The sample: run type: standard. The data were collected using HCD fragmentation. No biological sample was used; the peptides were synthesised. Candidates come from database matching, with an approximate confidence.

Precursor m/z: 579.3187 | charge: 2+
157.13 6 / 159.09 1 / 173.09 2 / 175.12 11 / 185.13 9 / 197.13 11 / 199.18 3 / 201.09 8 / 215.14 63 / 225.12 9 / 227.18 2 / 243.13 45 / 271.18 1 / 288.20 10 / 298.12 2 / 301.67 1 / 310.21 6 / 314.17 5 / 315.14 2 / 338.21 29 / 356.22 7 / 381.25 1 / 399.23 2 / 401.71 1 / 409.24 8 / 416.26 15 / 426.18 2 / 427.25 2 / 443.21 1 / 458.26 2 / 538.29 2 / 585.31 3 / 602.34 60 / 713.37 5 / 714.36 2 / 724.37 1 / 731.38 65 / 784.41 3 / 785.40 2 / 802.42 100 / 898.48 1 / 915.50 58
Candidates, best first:
1) ELLAEWQLR [almost certain, 99%]
Formula: C53H84N14O15 | Mass error: -1.0 ppm | Intensity explained: 96% | Cleavages seen: 7 of 8 | Residues the ladder does not order: E1-L2
Fragment ions: internal LA-CO (157.13), immonium W (159.09), internal AE-CO (173.09), y1 (175.12), internal LA (185.13), internal LL-CO (199.18), internal AE (201.09), a2 (215.14), b2-H2O (225.12), internal LL (227.18), b2 (243.13), y2-NH3 (271.18), y2 (288.20), y4^2+ (301.67), internal LAE (314.17), internal WQ (315.14), b3-H2O (338.21), b3 (356.22), y3-NH3 (399.23), y6^2+ (401.71), b4-H2O (409.24), y3 (416.26), b4 (427.25), y7^2+ (458.26), b5-H2O (538.29), y4-NH3 (585.31), y4 (602.34), y5-H2O (713.37), y5-NH3 (714.36), b6-H2O (724.37), y5 (731.38), y6-H2O (784.41), y6-NH3 (785.40), y6 (802.42), y7-NH3 (898.48), y7 (915.50)